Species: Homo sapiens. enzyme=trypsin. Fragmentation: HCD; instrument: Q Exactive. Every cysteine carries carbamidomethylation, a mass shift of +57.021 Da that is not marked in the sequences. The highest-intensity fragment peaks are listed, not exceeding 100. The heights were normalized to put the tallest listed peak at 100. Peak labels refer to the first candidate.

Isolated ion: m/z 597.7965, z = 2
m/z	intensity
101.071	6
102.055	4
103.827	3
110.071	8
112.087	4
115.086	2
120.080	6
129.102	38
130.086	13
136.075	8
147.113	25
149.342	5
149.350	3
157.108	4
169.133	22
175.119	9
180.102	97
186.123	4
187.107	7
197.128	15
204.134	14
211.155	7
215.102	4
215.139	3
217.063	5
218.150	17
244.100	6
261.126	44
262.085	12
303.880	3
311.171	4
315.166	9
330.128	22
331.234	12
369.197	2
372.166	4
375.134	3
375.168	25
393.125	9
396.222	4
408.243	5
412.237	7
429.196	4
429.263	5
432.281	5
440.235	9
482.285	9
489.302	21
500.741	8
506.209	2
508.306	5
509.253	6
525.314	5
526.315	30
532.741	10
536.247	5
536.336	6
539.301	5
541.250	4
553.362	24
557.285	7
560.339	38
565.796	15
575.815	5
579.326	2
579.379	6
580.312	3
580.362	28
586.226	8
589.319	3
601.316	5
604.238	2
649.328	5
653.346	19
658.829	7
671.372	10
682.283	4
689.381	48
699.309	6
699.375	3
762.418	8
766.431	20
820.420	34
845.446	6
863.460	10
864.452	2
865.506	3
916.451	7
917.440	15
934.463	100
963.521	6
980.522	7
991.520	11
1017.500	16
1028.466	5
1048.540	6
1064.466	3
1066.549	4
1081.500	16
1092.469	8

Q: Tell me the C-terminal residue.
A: That is lysine (K).

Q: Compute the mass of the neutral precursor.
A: 1193.578 Da, found by subtracting 1.00728 from the m/z and multiplying the difference by 2.

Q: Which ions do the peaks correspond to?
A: 147.113 is y1 +K | 218.150 is y2 +A | 331.234 is y3 +L | 432.281 is y4 +T | 489.302 is y5 +G | 560.339 is y6 +A | 689.381 is y7 +E | 820.420 is y8 +M | 934.463 is y9 +N | 1081.500 is y10 +M[+15.9949] | 541.250 is y10++ | 261.126 is b2 +IM[+15.9949] | 375.168 is b3 +N | 506.209 is b4 +M | 129.102 is y1-H2O | 130.086 is y1-NH3 | 671.372 is y7-H2O | 916.451 is y9-H2O | 917.440 is y9-NH3 | 1017.500 is y10-CH4SO | 1064.466 is y10-NH3 | 509.253 is y10-CH4SO++ | 532.741 is y10-NH3++ | 197.128 is b2-CH4SO | 311.171 is b3-CH4SO | 699.309 is b7-CH4SO | 565.796 is prec-CH4SO++ | 375.134 is internal NME | 393.125 is internal M[+15.9949]NM | 102.055 is imm E

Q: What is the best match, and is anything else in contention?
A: IM[+15.9949]NMEAGTLAK
Conf.: firm
Also possible: none
Probably co-isolated: VDDVINVAGHR, charge 2, m/z 597.82; its peaks: 175.119 is y1 | 215.102 is b2 | 330.128 is b3 | 369.197 is y3 | 429.196 is b4 | 440.235 is y4 | 539.301 is y5 | 653.346 is y6 | 766.431 is y7 | 980.522 is y9